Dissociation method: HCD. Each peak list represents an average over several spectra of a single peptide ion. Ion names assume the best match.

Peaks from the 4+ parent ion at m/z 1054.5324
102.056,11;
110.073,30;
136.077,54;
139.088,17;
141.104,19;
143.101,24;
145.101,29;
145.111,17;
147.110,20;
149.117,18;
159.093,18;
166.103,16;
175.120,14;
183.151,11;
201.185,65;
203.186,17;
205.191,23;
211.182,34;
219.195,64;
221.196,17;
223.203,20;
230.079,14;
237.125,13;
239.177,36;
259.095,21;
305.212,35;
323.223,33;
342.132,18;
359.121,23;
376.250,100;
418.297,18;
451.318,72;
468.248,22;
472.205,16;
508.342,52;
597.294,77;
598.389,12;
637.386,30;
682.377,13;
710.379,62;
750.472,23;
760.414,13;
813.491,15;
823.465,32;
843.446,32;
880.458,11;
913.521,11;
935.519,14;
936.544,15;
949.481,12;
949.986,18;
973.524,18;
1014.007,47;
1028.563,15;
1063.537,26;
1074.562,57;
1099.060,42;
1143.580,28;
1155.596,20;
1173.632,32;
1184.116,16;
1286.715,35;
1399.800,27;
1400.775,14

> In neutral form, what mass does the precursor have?
Multiplying (m/z − 1.00728) by 4 gives a neutral mass of 4214.100 Da.

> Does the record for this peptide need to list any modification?
Yes, it is modified: an iTRAQ 8-plex tag on the N-terminus and an iTRAQ 8-plex tag on K33.

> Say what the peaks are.
imm(E) 102.056 | imm(Y) 136.077 | tag ion 305.212 | PDE internal 342.132 | b1 376.250 | y1 451.318 | y2 508.342 | y3 637.386 | y4 750.472 | b5 760.414 | b13²⁺ 843.446 | y5 913.521 | b15²⁺ 949.481 | b15²⁺+i 949.986 | b16²⁺ 1014.007 | y6 1028.563 | b17²⁺ 1063.537 | b18²⁺ 1099.060 | y7 1143.580 | b19²⁺ 1155.596 | b20²⁺ 1184.116

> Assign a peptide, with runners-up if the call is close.
[iTRAQ8plex]-APTADLEDDRPSLPDEVALGVTYDNIDDYLEGK[iTRAQ8plex], 99%

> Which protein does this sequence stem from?
NH(3)-dependent NAD(+) synthetase (nadE, P18843), residues 209 to 241.

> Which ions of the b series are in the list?
b1, b5, b13, b15, b16, b17, b18, b19 and b20.

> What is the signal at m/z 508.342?
m/z: 508.342 | Ion: y2 | Description: the last 2 residues (GK), charge 1+

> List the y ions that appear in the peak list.
y1, y2, y3, y4, y5, y6 and y7.